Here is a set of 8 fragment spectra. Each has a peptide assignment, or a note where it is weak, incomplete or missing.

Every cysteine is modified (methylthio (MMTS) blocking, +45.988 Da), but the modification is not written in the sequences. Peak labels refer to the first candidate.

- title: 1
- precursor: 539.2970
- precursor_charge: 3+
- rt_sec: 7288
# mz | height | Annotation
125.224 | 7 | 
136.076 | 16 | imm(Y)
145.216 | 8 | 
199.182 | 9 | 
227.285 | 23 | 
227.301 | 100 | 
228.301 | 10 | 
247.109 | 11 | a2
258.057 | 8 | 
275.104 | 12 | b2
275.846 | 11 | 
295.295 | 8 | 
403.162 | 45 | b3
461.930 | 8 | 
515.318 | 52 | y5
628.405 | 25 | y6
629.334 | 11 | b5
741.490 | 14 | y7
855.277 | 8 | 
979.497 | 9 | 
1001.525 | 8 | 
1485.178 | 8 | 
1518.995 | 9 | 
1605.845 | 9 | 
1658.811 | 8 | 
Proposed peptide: [Glu->pyro-Glu]-EYQIIDMLIGPTLK
Certainty: weak

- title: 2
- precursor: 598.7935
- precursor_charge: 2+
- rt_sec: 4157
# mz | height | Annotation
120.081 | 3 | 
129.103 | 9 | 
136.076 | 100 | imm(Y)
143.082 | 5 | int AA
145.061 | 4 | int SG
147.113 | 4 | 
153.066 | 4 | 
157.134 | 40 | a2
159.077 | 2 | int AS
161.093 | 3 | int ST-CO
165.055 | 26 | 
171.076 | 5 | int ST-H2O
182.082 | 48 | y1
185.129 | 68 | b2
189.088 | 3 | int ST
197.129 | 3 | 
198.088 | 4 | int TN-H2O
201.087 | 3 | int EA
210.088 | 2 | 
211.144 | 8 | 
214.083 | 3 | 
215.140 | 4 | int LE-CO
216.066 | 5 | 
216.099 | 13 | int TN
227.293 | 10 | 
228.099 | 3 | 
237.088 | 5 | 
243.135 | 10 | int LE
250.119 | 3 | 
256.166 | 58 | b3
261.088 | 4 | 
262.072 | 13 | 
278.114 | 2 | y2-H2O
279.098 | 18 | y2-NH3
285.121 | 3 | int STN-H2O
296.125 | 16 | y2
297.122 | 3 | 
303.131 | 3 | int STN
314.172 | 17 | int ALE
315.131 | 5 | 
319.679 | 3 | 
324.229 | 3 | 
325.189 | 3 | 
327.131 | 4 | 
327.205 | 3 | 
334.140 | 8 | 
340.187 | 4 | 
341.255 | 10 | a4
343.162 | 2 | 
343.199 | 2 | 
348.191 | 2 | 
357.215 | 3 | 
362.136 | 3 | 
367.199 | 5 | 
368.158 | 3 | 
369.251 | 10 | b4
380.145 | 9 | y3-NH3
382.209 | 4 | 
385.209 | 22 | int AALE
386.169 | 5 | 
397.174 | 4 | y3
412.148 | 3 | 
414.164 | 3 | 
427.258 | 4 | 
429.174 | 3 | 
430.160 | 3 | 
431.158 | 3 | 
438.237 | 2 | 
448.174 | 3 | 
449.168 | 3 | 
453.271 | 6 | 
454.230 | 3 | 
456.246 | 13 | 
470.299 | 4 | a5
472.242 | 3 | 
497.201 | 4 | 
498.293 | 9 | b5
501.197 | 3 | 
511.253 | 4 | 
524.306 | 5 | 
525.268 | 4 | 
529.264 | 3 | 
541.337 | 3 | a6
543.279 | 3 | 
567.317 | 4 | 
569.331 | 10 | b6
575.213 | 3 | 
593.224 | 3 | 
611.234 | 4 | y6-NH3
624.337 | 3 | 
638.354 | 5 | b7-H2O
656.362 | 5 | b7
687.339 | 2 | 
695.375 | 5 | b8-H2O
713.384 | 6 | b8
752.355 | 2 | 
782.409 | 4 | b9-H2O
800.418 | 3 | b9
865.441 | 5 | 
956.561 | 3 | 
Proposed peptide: LAALEASGSTNY
Certainty: very strong

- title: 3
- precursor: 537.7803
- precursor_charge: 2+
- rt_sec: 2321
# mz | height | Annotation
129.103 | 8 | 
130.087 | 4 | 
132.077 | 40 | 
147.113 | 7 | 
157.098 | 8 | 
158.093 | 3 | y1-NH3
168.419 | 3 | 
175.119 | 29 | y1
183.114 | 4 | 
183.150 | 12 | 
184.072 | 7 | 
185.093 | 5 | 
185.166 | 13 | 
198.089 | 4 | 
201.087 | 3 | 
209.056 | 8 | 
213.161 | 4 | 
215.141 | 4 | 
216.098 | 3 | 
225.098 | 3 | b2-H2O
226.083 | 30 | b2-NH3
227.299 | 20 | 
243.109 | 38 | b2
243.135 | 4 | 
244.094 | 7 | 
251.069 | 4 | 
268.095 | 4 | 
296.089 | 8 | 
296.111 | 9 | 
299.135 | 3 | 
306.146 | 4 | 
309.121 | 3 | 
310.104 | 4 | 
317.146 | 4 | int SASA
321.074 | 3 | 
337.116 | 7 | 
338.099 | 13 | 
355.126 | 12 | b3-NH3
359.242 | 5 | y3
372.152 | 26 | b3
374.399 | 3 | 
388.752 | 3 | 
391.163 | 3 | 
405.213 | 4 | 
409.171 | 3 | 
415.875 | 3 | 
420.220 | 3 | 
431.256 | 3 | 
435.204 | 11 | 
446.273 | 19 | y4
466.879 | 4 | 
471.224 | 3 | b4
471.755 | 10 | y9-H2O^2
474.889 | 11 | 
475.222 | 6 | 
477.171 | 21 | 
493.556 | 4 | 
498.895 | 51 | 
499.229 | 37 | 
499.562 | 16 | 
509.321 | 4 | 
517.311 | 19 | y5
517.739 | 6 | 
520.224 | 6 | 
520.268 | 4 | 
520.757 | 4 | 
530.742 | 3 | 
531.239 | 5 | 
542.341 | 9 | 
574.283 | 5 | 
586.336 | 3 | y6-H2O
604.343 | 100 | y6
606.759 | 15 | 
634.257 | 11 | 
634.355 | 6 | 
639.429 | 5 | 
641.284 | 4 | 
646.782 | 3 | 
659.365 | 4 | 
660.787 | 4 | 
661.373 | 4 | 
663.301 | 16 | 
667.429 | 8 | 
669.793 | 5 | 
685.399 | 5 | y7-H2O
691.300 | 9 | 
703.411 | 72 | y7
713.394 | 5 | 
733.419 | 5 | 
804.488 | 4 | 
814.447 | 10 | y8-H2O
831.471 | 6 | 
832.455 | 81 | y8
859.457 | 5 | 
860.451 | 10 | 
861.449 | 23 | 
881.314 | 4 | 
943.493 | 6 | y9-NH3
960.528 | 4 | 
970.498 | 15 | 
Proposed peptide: NQQ[Deamidated]VSASALR
Certainty: very strong

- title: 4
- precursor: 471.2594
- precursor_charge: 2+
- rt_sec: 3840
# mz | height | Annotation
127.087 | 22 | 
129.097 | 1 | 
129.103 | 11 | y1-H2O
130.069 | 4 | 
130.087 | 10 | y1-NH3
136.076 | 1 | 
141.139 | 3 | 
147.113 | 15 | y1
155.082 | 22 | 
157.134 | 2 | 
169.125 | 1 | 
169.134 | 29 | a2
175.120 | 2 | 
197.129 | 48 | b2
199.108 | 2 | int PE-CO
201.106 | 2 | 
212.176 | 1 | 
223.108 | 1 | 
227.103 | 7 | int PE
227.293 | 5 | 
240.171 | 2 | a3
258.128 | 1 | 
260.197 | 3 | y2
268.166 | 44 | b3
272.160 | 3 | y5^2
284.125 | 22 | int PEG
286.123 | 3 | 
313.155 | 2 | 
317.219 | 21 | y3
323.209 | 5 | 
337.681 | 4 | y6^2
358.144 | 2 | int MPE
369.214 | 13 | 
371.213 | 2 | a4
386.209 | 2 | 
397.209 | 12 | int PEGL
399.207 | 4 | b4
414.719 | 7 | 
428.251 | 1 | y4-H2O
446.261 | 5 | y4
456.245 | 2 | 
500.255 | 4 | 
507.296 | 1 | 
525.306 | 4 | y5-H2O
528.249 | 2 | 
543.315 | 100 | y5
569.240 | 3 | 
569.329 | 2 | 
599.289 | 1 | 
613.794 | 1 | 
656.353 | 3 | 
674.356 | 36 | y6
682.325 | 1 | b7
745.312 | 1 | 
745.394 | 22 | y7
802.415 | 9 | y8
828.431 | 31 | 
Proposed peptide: [Delta:H(2)C(2)]-LGAMPEGLK
Certainty: strong

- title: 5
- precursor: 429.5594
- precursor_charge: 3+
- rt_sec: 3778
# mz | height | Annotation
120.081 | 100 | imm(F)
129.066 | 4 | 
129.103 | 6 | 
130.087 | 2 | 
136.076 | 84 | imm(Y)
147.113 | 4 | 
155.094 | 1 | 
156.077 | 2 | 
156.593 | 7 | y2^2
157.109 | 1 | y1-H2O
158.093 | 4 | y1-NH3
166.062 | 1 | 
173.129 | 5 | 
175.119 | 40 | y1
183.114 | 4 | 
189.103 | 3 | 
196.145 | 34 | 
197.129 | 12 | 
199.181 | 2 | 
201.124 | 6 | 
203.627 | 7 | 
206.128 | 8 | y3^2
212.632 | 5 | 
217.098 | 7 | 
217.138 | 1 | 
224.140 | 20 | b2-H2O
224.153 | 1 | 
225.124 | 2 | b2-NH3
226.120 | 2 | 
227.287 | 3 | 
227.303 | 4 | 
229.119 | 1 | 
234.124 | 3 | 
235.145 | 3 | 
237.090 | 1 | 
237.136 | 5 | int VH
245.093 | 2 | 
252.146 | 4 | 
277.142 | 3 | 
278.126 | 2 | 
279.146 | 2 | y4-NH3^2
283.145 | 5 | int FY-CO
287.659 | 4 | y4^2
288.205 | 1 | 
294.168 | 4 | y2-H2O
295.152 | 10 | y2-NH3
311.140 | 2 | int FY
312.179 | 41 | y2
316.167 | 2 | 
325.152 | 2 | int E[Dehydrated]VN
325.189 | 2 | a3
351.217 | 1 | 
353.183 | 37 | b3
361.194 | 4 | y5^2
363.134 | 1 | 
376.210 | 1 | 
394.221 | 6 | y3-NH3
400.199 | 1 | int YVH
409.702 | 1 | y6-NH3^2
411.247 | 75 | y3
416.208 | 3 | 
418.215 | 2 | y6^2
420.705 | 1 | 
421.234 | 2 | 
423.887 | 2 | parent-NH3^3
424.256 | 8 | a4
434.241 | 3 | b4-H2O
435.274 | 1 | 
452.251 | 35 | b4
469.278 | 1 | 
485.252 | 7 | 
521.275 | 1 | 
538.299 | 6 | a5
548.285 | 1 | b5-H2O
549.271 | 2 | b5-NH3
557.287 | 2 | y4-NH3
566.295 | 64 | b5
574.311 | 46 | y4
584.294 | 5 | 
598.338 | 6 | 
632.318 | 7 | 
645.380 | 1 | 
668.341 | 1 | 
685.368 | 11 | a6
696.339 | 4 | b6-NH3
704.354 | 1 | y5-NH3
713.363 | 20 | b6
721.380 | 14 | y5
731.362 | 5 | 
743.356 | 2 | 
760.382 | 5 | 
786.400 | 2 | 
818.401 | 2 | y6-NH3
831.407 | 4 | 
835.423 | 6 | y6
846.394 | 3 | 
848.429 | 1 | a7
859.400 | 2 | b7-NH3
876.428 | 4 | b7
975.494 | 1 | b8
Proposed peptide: QIE[Dehydrated]VNFYVHR
Certainty: strong

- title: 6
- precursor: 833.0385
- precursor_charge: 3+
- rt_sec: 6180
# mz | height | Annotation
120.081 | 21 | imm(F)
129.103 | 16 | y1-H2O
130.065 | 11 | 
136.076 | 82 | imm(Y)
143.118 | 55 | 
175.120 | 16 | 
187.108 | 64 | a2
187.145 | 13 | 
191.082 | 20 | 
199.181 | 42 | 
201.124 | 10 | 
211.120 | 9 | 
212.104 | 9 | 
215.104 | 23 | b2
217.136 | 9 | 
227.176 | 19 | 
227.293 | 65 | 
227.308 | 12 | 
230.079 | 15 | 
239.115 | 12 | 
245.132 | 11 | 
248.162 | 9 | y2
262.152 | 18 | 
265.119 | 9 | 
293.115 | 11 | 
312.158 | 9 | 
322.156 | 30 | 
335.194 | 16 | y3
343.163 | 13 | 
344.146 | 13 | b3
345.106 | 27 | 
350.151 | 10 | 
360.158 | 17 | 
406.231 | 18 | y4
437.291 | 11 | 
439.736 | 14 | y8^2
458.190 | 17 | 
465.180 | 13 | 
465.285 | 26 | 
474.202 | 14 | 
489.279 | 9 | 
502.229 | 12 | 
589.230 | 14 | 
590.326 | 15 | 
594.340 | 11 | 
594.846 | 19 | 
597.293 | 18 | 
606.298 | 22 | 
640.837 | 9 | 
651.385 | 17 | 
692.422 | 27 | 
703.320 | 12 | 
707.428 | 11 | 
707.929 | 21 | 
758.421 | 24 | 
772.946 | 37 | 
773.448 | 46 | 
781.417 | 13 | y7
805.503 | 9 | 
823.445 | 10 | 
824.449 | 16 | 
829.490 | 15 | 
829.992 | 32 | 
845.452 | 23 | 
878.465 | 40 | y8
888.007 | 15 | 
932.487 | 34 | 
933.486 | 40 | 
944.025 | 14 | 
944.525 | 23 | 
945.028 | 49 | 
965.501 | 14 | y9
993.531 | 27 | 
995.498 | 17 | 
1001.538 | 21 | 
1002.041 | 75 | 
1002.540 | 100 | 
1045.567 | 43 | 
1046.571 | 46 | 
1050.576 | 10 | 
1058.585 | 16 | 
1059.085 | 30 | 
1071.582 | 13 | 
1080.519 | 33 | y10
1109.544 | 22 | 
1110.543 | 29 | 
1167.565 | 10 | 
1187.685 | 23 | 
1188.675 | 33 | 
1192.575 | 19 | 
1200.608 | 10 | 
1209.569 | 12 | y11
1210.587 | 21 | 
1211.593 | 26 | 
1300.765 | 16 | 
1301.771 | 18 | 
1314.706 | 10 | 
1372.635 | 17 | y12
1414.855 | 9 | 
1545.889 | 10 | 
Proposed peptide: DVEAGTSSFTEYEDSPFDIASTK selected as M+1
Certainty: very strong

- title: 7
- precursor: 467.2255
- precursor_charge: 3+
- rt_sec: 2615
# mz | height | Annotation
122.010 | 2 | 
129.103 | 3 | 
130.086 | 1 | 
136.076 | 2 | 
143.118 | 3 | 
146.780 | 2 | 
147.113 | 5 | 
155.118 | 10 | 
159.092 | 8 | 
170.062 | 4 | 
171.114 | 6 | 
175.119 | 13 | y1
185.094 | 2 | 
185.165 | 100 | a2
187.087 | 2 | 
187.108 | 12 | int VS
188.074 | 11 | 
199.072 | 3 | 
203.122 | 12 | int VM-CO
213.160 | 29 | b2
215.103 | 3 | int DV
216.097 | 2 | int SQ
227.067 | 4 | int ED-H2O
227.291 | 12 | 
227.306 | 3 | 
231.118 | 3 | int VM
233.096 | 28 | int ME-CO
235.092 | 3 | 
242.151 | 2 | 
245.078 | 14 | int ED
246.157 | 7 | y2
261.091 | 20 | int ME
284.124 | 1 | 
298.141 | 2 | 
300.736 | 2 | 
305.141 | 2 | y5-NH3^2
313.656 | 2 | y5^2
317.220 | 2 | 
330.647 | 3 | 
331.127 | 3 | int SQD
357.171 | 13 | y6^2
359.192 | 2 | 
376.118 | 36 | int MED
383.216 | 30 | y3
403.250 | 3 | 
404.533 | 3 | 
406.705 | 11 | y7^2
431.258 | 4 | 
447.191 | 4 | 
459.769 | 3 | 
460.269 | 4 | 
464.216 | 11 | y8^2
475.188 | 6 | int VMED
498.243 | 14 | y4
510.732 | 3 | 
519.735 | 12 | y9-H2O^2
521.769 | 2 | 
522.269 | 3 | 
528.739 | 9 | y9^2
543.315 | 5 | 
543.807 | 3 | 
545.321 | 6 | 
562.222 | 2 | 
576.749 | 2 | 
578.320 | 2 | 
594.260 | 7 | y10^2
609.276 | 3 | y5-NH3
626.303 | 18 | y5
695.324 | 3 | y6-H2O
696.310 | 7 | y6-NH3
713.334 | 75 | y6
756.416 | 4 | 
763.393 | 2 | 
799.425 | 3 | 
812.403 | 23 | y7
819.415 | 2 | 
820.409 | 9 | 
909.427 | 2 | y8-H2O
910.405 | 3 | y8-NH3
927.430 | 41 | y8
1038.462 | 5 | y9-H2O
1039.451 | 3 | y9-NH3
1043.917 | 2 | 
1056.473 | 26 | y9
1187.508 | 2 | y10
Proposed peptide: LVMEDVSQDHAR
Certainty: very strong

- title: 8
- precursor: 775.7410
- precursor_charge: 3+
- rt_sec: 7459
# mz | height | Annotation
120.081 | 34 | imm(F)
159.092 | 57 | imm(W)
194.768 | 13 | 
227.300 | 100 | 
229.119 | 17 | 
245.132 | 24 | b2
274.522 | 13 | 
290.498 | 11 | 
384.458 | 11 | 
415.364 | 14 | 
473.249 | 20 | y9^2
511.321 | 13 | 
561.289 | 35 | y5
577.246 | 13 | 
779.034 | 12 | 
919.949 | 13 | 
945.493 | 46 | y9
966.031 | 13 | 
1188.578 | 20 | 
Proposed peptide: MLLLYFNQIGWPSSLPTSEK selected as M+1
Certainty: weak

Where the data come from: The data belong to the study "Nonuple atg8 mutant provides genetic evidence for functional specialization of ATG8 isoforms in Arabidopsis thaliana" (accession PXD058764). Sampled organism(s): Arabidopsis thaliana. The study tests whether the nine ATG8 isoforms of Arabidopsis thaliana have specialised functions, using a nonuple atg8 mutant complemented with single isoforms. Proximity labelling proteomics (TurboID fused to ATG8A or ATG8H, with TurboID alone as control) in seedlings under nitrogen starvation or control medium identifies isoform-specific interactors. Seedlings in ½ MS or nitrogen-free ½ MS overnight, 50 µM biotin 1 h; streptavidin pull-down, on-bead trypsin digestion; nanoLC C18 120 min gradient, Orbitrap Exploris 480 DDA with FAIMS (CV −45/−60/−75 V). Sample details: strain: Col-0; material: seedlings, 7-day-old; extract: streptavidin pull-down of biotinylated proteins, on-bead trypsin digest. Digestion enzyme: trypsin. For these measurements the instrument was Orbitrap Exploris 480 and fragmentation was done by HCD.